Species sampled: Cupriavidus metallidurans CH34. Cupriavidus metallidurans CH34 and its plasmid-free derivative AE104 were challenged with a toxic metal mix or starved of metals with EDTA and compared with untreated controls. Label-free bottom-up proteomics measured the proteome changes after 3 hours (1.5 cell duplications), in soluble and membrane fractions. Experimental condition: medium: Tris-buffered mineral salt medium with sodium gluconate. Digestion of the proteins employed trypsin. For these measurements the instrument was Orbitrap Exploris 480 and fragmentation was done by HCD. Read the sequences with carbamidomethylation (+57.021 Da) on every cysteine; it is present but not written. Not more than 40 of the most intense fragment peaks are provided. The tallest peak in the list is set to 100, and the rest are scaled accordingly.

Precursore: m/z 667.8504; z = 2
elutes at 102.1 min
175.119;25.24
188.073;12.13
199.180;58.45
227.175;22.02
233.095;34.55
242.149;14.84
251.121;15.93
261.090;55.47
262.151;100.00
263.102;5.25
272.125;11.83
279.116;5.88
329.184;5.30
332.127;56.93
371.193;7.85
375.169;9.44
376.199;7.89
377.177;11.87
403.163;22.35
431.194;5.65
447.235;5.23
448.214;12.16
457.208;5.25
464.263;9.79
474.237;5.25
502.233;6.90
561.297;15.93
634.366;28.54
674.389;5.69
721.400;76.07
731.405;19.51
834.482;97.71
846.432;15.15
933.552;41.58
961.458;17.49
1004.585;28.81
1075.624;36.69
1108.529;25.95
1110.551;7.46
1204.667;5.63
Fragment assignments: y1+ +R (175.119), y2+ +S (262.151), y3+ +N[Deamidated] (377.177), y4+ +A (448.214), y5+ +I (561.297), y6+ +I (674.389), y7+ +G (731.405), y8+ +D (846.432), y9+ +D (961.458), y10+ +F (1108.529), b2+ +LL (227.175), y4-NH3+ (431.194), y6-NH3++ (329.184), a2+ (199.180)
Peptide call: LLFDDGIIAN[Deamidated]SR (confident)
Chemical formula: C59H95N15O20; Calculated mass: 1333.6878 Da; Precursor mass error: -1.1 ppm; Explained intensity: 36%; Bonds covered: 10 of 11; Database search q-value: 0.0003; Protein match: Heavy metal cation tricomponent efflux membrane fusion protein NimB (CzcB-like) (nimB, Q1LBD5); Protein positions: 136-147; Taxon: Cupriavidus metallidurans; Order not shown by the fragments: none